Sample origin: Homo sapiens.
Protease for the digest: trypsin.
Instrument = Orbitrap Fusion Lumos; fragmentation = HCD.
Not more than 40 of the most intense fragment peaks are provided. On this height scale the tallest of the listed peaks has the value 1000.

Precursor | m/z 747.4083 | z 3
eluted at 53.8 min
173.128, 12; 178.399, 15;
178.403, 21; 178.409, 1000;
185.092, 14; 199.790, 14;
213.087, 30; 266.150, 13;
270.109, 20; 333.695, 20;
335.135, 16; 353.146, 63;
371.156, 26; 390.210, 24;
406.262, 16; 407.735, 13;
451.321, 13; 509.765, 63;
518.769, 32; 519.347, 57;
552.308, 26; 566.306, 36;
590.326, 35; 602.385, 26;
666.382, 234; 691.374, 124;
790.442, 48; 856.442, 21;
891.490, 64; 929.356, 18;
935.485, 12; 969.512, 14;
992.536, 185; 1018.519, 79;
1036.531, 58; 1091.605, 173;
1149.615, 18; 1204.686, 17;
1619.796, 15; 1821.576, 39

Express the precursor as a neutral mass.
2239.203 Da, where the mass equals 3 times (m/z − 1.00728).

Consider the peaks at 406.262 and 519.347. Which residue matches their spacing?
Subtraction gives 113.085, which matches the residue mass of leucine or isoleucine (L/I) (113.084).

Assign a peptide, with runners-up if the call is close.
(tmtpro)-TIM(ox)PDGTIVTTVTTVQSR
Confidence: 0.99

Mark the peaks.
{"int. PD-CO": 185.092, "int. PD": 213.087, "int. PDG": 270.109, "int. PDGT": 371.156, "y3+": 390.210, "b1+": 406.262, "b2+": 519.347, "y5+": 590.326, "b3-CH4SO+": 602.385, "b3+": 666.382, "y6+": 691.374, "y7+": 790.442, "y8+": 891.490, "b6+": 935.485, "y9+": 992.536, "b7-H2O+": 1018.519, "b7+": 1036.531, "y10+": 1091.605, "b8+": 1149.615, "y11+": 1204.686}

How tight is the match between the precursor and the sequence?
Error -1.1 ppm vs. calculated m/z 747.4091.

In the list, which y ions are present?
y3, y5, y6, y7, y8, y9, y10 and y11.

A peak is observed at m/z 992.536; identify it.
The signal at m/z 992.536 is annotated y9+: the last 9 residues (TTVTTVQSR), charge 1+.